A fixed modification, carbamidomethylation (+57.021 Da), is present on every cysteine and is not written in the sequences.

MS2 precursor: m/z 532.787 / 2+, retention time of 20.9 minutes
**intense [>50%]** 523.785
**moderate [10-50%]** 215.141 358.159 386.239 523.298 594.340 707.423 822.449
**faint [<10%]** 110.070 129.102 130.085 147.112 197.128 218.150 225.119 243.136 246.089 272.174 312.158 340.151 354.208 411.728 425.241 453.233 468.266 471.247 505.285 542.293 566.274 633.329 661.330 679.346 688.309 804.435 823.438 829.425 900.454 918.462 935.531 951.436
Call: ELDLAHPAAK
Confidence: very likely, 90%
Modified residues: none
Chemical formula: C47H77N13O15
Calculated mass: 1063.5662 Da
Explained intensity: 90%
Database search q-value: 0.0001
Protein match: T-complex protein 1 subunit gamma (CEY00_Acc18148, A0A2R6QGP9)
Organism: Actinidia chinensis
Residues the ladder does not order: P7-A8
Assigned peaks:
prec-H2O++: 523.785
y8: 822.449
y6: 594.340
y4: 386.239
a2: 215.141
y5: 523.298
y7: 707.423
b3: 358.159
y8++: 411.728
b6-H2O: 661.330
b6: 679.346
b9: 918.462
b9-H2O: 900.454
b2: 243.136
b3-H2O: 340.151
b2-H2O: 225.119
y7++: 354.208
b8-H2O: 829.425
y1-H2O: 129.102
y1: 147.112
y2: 218.150
b4-H2O: 453.233
immonium H: 110.070
y9++: 468.266
b4: 471.247
y8-H2O: 804.435
y9: 935.531
y1-NH3: 130.085

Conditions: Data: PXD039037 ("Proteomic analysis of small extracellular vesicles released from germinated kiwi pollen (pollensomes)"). The sample analysed here came from Actinidia chinensis. Conditions of this sample: material: extracellular vesicles from pollen; treatment: germinated pollen; medium: germination medium (10% sucrose, boric acid, calcium nitrate). Proteins were proteolysed with trypsin. The data come from TripleTOF 6600.